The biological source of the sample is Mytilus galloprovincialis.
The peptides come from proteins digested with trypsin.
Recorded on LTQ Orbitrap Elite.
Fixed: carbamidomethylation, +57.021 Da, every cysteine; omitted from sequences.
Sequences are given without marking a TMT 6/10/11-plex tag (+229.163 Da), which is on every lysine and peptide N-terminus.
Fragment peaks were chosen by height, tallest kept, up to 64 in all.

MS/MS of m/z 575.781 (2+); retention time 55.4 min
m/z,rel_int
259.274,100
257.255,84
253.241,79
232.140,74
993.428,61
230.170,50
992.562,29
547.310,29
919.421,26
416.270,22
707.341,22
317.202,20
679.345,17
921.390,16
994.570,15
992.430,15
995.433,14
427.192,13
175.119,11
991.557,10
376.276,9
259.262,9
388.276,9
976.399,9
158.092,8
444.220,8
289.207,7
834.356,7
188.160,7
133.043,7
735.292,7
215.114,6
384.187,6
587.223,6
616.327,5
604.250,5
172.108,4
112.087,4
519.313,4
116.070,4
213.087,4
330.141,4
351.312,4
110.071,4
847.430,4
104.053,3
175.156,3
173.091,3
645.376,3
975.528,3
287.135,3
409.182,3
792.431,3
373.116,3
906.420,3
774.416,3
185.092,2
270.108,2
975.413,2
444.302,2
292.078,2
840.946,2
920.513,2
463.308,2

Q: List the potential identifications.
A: SVMCPDGR
Confidence in the match: confident

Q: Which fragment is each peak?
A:
| m/z | ion |
|---|---|
| 104.053 | imm. M |
| 112.087 | imm. R-NH3 |
| 133.043 | imm. C(cam) |
| 158.092 | y1-NH3 |
| 175.119 | y1 |
| 215.114 | y2-NH3 |
| 230.170 | cleaved tag |
| 232.140 | y2 |
| 270.108 | int PDG |
| 289.207 | a1 |
| 317.202 | b1 |
| 330.141 | y3-NH3 |
| 373.116 | int CPD |
| 388.276 | a2 |
| 416.270 | b2 |
| 427.192 | y4-NH3 |
| 444.220 | y4 |
| 519.313 | a3 |
| 547.310 | b3 |
| 587.223 | y5-NH3 |
| 604.250 | y5 |
| 679.345 | a4 |
| 707.341 | b4 |
| 735.292 | y6 |
| 834.356 | y7 |
| 919.421 | b6 |